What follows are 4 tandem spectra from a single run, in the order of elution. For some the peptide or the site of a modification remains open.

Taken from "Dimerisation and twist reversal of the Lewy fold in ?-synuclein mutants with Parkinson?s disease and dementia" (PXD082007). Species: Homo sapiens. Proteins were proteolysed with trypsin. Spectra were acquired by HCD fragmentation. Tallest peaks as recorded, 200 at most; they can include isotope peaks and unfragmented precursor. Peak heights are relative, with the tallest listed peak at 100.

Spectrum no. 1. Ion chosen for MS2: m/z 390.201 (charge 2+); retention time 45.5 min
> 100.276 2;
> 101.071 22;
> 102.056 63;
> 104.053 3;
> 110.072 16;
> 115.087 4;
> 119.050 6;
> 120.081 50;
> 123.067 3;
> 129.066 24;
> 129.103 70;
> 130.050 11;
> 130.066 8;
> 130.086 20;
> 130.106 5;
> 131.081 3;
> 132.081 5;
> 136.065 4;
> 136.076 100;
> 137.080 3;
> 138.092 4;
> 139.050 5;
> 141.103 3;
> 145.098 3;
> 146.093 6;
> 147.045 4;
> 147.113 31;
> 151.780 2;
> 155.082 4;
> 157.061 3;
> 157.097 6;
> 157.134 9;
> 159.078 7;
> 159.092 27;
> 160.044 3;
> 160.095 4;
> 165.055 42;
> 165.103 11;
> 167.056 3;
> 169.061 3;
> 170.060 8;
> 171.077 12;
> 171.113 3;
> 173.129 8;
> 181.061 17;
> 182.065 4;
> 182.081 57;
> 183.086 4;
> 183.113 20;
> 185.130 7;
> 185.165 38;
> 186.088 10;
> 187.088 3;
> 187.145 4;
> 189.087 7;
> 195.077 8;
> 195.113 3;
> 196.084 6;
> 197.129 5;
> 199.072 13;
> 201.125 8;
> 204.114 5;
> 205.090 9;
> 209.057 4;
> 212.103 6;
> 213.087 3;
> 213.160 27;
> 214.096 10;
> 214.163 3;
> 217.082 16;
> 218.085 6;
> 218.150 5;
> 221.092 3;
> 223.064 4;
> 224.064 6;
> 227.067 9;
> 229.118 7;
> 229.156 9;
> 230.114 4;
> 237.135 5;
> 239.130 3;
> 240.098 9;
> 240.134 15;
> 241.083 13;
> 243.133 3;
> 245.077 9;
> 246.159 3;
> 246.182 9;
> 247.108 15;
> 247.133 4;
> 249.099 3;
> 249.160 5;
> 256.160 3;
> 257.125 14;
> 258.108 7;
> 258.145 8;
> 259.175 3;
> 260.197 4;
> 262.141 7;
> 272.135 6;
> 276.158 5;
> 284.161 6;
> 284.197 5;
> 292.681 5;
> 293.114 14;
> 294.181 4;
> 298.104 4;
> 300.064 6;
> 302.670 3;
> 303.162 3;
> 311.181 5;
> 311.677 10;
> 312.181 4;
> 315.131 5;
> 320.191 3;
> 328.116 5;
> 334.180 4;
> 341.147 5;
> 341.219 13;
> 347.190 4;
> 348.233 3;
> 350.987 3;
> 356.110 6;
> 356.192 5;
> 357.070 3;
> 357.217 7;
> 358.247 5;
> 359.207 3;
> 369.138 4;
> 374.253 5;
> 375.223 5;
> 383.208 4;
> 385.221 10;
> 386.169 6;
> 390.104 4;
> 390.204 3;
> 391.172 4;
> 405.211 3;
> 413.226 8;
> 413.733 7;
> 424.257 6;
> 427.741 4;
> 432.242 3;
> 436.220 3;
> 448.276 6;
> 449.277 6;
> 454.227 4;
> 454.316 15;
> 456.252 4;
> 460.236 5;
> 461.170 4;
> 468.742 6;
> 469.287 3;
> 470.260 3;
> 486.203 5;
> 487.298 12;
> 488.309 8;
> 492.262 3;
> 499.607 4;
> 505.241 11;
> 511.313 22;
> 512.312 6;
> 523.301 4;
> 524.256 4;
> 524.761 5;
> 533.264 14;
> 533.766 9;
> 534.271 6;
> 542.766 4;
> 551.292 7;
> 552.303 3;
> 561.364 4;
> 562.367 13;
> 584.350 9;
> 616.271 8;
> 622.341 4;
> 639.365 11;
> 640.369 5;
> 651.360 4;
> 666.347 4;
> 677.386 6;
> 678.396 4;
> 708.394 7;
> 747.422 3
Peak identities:
| m/z | ion |
|---|---|
| 102.06 | imm(E) |
| 104.05 | imm(M) |
| 129.10 | y1-H2O+ |
| 130.09 | y1-NH3+ |
| 131.08 | a2+ |
| 147.11 | y1+ |
| 159.08 | b2+ |
| 240.13 | b3-H2O+ |
| 258.15 | b3+ |
| 357.22 | b4+ |
| 390.20 | precursor++ |
| 505.24 | y4-NH3+ |
Suggested sequence: TGVVEM(+15.99)K - long shot

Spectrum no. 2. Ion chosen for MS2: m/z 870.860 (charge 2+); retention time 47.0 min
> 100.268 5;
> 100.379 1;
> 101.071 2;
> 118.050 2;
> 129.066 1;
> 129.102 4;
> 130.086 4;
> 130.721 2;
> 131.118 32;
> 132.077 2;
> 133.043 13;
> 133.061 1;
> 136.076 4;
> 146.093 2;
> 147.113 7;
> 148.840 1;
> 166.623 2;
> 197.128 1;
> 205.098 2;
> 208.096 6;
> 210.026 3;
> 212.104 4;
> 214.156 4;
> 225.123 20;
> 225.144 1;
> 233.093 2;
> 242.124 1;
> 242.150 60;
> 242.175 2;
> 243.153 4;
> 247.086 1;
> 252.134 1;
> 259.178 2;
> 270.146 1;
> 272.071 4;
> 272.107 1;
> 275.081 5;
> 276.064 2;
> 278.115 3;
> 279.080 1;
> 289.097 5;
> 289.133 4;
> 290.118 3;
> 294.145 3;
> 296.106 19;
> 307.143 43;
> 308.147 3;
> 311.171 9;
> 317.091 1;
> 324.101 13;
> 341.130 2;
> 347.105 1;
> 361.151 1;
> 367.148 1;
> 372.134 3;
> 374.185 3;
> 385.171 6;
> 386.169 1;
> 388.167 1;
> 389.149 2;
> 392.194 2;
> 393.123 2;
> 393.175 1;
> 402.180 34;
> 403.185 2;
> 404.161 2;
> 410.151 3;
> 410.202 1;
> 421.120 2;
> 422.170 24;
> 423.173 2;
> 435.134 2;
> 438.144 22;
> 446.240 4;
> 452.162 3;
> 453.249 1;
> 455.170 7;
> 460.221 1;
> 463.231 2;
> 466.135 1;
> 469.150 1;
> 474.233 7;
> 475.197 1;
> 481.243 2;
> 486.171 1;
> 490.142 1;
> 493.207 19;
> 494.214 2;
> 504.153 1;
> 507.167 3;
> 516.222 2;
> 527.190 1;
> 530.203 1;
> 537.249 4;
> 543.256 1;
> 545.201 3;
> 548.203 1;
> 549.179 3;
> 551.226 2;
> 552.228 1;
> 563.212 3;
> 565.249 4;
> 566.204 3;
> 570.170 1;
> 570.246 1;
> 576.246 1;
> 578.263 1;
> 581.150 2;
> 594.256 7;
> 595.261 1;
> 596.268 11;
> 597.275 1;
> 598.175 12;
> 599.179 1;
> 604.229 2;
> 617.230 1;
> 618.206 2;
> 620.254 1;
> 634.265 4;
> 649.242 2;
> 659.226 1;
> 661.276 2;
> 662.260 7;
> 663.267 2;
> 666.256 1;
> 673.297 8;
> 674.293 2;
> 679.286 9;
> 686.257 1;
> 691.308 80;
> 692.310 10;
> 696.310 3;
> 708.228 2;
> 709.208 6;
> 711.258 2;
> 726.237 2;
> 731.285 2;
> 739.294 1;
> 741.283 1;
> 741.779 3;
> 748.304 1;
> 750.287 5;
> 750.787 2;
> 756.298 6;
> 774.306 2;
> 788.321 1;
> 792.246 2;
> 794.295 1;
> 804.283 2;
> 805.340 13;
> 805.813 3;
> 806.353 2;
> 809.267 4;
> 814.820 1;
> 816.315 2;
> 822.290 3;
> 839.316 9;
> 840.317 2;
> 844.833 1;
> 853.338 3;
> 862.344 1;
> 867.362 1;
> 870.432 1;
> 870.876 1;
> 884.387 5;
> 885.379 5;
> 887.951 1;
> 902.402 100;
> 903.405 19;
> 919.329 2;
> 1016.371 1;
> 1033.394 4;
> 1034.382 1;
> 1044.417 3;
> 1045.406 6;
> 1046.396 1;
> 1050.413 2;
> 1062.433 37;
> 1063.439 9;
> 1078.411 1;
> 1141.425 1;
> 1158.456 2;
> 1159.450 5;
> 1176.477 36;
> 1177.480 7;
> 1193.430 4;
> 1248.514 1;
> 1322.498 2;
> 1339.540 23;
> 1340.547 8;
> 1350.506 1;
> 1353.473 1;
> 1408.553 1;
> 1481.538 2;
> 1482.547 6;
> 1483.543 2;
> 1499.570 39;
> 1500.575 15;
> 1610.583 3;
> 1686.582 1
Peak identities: nothing assigned
Suggested sequence: no peptide assigned

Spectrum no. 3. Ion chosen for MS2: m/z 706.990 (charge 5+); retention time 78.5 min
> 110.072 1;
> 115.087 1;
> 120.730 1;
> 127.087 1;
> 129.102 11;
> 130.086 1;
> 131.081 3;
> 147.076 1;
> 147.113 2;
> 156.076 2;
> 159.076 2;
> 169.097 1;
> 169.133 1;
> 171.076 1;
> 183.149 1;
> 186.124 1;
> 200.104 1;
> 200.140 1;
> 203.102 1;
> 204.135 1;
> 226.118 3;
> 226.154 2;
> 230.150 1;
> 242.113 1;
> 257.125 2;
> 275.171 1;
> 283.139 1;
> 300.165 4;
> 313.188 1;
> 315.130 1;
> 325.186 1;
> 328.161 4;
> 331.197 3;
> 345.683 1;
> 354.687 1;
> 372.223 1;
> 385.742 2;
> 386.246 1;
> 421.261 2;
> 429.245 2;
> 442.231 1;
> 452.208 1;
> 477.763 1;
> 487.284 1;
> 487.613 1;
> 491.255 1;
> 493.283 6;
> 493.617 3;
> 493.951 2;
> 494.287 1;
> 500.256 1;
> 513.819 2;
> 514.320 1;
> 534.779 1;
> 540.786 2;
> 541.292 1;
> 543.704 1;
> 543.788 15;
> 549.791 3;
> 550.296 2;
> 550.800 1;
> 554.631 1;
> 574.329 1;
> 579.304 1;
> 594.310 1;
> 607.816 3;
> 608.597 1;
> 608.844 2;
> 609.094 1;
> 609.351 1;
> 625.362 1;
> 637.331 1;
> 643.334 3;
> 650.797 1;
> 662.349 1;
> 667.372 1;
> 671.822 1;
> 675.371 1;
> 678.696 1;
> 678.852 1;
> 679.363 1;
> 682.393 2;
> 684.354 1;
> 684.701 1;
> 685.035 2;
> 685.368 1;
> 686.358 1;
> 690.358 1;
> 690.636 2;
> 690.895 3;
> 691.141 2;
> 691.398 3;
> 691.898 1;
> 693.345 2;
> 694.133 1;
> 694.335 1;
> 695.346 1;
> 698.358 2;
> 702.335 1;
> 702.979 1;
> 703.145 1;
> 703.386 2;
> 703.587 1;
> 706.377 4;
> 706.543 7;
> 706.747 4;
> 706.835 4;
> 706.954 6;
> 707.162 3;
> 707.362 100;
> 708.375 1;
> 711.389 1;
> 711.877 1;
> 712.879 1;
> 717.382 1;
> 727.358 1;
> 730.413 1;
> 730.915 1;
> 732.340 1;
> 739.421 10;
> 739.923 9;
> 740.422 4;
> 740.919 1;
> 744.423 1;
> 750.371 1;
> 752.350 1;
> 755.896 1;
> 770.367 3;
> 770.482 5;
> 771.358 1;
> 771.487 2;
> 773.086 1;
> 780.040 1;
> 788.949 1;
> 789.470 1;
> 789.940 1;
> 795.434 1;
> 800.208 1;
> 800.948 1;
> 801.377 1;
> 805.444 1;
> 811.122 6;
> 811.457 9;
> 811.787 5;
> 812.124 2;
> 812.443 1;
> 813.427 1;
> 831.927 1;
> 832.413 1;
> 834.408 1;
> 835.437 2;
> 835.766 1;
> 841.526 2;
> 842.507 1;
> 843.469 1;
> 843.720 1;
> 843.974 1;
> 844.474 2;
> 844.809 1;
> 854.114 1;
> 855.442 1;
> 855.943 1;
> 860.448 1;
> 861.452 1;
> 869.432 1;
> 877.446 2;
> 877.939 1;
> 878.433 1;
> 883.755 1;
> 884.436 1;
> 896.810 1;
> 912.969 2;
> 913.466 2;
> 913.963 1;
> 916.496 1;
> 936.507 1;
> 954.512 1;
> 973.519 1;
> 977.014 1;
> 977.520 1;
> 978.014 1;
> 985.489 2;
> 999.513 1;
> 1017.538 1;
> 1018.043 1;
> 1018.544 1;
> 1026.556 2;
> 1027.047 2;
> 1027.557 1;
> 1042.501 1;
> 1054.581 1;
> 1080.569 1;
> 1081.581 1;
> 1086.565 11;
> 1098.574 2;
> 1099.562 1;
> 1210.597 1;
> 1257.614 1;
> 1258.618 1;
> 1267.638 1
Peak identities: nothing assigned
Suggested sequence: no confident match

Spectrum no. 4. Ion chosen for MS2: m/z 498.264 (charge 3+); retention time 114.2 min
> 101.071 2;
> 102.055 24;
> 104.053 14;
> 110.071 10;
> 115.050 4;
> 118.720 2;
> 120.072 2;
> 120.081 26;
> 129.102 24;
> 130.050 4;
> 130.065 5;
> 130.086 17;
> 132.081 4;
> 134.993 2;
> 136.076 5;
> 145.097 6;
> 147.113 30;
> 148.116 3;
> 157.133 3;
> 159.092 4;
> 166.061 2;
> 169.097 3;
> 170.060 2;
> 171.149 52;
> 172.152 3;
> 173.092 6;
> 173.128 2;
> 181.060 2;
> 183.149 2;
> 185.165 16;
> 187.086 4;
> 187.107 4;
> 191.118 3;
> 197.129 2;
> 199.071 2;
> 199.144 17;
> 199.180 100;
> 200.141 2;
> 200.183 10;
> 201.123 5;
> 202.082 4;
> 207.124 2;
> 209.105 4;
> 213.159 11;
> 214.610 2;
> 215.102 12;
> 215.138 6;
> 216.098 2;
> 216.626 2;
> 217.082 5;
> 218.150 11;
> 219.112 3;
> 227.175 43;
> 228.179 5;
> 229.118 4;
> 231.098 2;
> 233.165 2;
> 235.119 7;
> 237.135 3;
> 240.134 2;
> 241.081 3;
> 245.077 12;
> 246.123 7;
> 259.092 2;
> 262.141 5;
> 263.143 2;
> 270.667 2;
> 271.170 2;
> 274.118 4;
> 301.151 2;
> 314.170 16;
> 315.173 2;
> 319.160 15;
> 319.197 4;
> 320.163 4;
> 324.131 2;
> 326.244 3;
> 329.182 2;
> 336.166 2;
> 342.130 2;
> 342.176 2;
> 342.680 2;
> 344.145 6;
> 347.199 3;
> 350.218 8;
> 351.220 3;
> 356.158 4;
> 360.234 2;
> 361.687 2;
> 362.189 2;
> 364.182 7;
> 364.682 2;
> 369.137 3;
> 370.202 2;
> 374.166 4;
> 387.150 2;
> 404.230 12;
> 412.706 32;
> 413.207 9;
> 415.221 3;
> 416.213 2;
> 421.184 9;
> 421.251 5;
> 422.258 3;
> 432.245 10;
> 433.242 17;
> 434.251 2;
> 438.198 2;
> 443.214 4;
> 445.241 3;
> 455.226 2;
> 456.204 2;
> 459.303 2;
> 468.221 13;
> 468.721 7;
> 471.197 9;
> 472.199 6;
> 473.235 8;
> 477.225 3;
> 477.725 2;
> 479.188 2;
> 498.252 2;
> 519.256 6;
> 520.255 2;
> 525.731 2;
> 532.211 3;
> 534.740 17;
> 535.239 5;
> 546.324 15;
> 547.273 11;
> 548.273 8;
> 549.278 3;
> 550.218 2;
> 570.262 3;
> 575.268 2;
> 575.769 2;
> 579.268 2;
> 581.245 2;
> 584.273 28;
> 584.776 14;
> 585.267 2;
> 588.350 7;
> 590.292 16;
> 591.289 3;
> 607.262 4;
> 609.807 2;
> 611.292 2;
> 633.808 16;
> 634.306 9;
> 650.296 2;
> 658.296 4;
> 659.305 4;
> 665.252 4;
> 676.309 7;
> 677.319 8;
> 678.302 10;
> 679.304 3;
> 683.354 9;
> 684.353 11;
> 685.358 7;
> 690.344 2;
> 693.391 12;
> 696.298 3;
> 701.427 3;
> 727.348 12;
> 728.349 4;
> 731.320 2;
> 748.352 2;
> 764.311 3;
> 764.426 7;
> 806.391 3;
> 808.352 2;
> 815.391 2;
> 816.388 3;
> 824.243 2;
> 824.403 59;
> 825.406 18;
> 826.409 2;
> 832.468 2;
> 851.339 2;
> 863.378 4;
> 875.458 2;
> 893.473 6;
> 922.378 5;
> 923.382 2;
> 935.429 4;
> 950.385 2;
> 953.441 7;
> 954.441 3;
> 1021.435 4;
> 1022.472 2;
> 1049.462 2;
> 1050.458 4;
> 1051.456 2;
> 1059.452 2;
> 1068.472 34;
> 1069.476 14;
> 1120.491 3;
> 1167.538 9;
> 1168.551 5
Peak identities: nothing assigned
Suggested sequence: unidentified
A peptide near this m/z would explain some peaks: TASNVEEAFINTAK (3+, m/z 498.92): y1+ 147.11, b2+ 173.09, y2+ 218.15, y3+ 319.20, b4+ 374.17, y4+ 433.24, b5+ 473.24, y5+ 546.32, y6+ 693.39, b7+ 731.32, y7+ 764.43, y8+ 893.47